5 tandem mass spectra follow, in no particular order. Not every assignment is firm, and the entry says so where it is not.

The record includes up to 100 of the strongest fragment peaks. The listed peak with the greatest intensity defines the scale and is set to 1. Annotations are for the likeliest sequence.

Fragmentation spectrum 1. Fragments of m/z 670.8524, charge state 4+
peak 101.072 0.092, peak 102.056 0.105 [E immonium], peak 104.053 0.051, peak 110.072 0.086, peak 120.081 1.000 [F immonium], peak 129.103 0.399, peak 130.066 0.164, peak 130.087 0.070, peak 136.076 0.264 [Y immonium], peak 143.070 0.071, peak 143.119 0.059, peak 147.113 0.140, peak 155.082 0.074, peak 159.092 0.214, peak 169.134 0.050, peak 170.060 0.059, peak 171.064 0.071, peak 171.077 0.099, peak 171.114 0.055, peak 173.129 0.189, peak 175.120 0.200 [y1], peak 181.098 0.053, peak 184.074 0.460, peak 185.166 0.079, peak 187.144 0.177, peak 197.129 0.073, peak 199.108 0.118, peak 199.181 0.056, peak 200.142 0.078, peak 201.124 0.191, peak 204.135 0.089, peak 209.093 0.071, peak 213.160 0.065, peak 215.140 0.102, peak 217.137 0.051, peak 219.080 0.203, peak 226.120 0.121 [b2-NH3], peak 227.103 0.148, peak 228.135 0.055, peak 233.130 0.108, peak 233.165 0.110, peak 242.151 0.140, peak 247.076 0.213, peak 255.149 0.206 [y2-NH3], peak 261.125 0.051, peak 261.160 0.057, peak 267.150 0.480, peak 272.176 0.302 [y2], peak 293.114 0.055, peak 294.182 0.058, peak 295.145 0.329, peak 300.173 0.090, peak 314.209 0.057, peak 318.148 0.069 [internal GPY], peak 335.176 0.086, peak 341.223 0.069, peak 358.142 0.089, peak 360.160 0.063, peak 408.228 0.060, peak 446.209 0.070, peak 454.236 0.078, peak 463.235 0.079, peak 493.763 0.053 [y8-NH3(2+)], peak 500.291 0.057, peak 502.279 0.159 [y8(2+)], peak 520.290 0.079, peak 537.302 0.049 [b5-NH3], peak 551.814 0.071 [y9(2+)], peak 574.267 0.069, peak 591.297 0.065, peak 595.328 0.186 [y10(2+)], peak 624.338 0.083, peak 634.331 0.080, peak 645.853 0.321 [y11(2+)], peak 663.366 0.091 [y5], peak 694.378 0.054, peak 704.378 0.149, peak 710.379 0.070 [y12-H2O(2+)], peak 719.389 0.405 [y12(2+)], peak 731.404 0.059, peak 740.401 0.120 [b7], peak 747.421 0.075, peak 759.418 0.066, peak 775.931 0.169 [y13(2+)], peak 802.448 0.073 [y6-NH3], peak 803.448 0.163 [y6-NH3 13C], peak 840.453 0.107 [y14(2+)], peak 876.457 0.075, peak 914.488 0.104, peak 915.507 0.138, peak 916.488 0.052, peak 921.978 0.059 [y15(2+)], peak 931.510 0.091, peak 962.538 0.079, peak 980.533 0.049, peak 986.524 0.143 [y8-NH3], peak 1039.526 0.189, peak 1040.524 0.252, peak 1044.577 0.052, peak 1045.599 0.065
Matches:
  NKPTLEGPYELFTSVPSRPFFPR isolated at M+1 [0.90]
  N(+0.98)KPTLEGPYELFTSVPSRPFFPR [0.10]
Mods: none | Theoretical neutral mass: 2678.3857 Da | Explained intensity: 35% | Species: Neurospora crassa | Measured neutral mass: 2679.380 Da (M+1 peak) | Order not fixed by the main ion series: N1-G7, P16-R18, P19-F21

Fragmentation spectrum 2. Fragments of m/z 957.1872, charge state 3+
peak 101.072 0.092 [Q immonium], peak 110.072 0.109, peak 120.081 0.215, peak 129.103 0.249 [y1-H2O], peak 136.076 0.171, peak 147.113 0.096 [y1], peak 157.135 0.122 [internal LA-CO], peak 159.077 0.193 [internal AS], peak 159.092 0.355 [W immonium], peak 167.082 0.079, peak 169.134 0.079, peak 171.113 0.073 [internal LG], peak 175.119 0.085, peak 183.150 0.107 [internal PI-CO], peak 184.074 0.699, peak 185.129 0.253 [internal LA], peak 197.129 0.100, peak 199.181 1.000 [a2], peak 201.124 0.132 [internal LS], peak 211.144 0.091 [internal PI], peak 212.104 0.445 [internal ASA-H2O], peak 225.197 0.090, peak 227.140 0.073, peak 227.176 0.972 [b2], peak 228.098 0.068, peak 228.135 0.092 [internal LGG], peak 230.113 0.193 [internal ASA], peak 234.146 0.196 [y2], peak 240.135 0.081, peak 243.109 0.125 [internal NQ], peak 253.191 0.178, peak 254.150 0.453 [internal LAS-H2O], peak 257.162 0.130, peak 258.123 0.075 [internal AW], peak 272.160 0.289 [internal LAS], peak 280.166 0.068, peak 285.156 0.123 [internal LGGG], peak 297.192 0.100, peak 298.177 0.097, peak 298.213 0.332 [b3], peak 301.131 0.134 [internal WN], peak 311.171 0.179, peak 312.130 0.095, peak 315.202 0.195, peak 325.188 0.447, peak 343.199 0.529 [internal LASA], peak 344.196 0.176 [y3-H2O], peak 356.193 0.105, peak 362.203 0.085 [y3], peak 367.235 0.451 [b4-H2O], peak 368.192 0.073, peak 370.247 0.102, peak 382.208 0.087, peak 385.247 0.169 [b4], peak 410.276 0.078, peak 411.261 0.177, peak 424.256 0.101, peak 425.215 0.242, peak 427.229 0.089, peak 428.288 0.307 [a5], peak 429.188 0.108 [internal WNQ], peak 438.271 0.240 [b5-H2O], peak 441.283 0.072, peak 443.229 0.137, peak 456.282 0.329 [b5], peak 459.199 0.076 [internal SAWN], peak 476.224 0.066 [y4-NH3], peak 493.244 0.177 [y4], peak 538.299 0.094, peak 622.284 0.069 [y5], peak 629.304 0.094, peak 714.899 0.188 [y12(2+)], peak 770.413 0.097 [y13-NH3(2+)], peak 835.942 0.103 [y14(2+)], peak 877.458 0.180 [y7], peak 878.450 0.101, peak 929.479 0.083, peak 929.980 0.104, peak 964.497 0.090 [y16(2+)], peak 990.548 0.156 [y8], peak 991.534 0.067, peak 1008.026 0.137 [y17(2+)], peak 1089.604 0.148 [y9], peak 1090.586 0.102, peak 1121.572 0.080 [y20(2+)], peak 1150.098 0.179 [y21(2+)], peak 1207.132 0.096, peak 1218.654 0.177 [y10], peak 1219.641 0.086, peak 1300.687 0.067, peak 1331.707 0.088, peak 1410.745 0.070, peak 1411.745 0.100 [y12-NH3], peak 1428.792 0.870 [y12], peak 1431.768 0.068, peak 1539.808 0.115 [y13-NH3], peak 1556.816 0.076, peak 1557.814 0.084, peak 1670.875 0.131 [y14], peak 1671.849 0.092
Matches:
  ILASALGGGLSAWNQPIEVIRVEMQSK isolated at M+2 [0.99]
Mods: none | Theoretical neutral mass: 2866.5375 Da | Explained intensity: 66% | Species: Neurospora crassa | Measured neutral mass: 2868.540 Da (M+2 peak) | Order not fixed by the main ion series: G8-L10, A12-W13, N14-Q15, P16-I17, R21-V22

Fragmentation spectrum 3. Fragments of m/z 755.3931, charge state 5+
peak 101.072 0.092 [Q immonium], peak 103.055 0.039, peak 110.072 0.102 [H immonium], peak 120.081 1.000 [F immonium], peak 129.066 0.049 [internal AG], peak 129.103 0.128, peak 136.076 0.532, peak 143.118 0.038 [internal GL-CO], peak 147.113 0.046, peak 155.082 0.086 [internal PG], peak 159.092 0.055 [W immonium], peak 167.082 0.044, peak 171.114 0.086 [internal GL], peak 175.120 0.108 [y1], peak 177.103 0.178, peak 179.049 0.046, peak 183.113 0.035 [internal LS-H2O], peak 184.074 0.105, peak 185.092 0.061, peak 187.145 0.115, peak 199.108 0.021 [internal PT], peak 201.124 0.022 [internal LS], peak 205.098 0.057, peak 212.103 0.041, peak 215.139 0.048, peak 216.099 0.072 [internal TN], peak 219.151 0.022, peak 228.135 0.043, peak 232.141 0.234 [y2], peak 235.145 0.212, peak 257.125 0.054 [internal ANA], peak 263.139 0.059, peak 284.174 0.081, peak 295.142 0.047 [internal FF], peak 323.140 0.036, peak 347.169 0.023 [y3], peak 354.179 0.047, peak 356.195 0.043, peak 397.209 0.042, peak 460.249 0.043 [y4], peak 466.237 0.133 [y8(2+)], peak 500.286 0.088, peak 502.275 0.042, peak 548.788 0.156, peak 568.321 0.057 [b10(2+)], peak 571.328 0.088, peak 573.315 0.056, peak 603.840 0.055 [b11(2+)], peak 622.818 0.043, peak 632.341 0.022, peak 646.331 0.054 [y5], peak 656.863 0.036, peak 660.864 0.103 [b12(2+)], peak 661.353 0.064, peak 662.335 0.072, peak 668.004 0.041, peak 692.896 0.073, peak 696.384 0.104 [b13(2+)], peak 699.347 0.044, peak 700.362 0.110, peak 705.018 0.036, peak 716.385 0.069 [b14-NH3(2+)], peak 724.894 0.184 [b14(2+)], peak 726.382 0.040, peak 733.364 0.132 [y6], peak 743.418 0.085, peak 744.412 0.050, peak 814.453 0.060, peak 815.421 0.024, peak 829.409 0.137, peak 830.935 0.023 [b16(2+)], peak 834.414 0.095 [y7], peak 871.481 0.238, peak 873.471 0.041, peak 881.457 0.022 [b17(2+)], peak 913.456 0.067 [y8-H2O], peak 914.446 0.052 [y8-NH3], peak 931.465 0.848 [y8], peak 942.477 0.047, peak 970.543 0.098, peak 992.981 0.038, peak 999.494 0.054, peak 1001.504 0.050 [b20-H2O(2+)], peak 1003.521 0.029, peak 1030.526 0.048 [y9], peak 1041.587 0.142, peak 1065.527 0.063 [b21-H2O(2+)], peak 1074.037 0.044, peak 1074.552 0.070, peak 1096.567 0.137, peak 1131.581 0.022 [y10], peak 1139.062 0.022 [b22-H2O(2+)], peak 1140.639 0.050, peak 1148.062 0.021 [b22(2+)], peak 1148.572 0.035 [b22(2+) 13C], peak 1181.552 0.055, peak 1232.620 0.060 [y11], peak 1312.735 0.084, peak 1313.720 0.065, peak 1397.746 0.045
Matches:
  KHVRPGLLSM(+15.99)ANAGPN(+0.98)TNGSQFFVTTVPTSWLDGR [0.65]
  KHVRPGLLSM(+15.99)ANAGPNTNGSQFFVTTVPTSWLDGR isolated at M+1 [0.15]
  KHVRPGLLSM(+15.99)ANAGPNTN(+0.98)GSQFFVTTVPTSWLDGR [0.10]
Species: Neurospora crassa | Measured neutral mass: 3771.929 Da

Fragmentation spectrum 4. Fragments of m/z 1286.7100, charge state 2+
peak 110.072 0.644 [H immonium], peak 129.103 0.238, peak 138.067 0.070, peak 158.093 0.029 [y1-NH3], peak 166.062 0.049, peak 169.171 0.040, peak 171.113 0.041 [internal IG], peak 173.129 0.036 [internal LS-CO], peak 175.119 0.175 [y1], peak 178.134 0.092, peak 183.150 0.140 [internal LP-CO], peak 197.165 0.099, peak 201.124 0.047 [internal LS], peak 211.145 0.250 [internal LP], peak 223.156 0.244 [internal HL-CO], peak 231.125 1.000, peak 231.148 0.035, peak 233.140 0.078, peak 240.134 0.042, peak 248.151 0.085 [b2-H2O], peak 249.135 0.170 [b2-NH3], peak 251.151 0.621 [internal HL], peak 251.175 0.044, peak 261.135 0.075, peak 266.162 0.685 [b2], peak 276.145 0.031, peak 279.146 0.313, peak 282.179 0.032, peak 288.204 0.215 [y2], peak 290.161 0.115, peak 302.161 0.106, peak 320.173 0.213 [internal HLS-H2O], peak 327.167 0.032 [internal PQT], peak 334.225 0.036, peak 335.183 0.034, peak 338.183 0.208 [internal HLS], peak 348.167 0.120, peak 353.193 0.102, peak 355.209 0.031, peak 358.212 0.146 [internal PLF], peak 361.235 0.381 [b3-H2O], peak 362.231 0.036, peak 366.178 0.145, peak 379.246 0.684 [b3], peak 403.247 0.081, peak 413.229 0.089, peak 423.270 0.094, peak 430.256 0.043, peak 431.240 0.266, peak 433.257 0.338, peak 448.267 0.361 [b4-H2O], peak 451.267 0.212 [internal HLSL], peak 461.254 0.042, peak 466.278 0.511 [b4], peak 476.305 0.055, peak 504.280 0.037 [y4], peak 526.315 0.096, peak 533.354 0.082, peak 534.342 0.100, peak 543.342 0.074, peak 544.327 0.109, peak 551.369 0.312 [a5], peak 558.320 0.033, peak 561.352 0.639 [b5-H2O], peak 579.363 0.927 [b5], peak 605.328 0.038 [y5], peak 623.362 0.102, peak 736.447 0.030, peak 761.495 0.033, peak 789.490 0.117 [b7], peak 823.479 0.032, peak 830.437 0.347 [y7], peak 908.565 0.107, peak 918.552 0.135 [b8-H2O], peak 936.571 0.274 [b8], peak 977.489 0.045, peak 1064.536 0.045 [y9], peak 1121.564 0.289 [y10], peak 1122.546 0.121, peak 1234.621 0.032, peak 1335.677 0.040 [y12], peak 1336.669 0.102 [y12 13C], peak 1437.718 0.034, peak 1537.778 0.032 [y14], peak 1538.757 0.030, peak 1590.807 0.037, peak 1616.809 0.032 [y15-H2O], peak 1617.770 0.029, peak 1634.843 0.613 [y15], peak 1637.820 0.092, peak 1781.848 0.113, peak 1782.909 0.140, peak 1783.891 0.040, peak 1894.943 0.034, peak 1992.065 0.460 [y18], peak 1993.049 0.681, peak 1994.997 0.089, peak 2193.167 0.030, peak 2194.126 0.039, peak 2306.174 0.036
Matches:
  KHLSLPLFPTTTIGSFPQTSEIR isolated at M+2 [0.95]
Mods: none | Theoretical neutral mass: 2569.3904 Da | Explained intensity: 62% | Species: Neurospora crassa | Measured neutral mass: 2571.405 Da (M+2 peak) | Order not fixed by the main ion series: K1-H2, P6-L7, T12-I13, S15-F16, P17-Q18, S20-E21

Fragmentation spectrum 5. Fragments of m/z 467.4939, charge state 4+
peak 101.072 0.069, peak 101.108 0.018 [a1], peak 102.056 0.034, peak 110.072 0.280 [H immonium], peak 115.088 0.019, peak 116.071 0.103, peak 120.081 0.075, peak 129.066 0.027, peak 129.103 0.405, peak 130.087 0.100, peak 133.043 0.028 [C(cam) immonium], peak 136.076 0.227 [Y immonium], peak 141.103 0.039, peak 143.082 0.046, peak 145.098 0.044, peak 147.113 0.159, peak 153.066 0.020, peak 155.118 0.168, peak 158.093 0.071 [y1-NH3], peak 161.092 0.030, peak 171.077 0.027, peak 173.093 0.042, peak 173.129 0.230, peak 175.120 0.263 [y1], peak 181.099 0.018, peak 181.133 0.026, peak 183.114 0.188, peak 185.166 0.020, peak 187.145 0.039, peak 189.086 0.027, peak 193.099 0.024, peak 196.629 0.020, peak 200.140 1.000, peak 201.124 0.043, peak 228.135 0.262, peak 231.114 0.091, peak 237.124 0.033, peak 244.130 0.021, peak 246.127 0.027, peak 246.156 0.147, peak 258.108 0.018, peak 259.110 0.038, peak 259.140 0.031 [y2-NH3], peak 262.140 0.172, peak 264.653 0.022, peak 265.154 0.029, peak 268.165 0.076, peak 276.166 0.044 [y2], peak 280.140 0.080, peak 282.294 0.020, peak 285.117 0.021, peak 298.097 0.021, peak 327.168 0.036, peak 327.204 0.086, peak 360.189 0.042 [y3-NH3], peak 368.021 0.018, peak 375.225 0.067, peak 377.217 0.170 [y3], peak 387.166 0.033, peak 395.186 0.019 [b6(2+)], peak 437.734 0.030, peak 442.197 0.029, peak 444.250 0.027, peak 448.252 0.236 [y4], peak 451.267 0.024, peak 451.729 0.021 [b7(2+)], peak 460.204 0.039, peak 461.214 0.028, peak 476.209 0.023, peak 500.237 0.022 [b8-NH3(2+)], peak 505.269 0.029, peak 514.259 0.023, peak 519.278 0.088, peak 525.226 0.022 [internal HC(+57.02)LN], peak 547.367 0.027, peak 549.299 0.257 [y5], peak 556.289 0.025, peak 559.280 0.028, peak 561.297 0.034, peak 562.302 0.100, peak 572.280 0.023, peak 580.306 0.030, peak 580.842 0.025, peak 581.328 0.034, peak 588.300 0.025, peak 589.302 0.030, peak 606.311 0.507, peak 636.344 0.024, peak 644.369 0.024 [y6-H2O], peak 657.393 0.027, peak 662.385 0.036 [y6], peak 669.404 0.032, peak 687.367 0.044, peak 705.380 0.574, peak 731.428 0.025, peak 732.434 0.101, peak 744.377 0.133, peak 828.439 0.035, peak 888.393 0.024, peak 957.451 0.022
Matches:
  KTYVHC(+57.02)LNSTLTATTR isolated at M+1 [0.95]
Mods: carbamidomethylation on C6 | Theoretical neutral mass: 1864.9465 Da | Explained intensity: 21% | Species: Neurospora crassa | Measured neutral mass: 1865.946 Da (M+1 peak) | Order not fixed by the main ion series: K1-C6, N8-T10

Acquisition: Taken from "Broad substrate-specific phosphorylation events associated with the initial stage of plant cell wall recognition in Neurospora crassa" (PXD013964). The sample material stems from Neurospora crassa. Experimental condition: strain: FGSC 2489; genotype: wild type; medium: Vogel's salts, pre-grown on 2% sucrose; treatment: D-xylose; dose: 2 mM; time: 2 minute. Proteolysis: trypsin. Acquisition was done on Q Exactive.